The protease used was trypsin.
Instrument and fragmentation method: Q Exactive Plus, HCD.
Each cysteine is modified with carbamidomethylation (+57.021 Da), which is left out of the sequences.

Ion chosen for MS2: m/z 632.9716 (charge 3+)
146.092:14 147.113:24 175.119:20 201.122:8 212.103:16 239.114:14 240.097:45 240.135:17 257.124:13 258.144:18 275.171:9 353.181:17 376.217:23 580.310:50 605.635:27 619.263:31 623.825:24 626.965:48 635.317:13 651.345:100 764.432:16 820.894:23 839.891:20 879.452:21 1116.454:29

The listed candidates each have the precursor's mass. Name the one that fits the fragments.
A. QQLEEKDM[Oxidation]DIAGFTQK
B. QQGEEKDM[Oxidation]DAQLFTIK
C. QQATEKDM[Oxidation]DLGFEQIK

QQLEEKDM[Oxidation]DIAGFTQK, option A.

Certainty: 99%
Assignments:
147.113: y1
239.114: b2-H2O
240.097: b2-NH3
257.124: b2
258.144: y2-NH3
275.171: y2
353.181: b3-NH3
376.217: y3
580.310: y5
626.965: prec-H2O^3
635.317: y11^2
651.345: y6
764.432: y7
820.894: y14^2
879.452: y8
1116.454: b9-NH3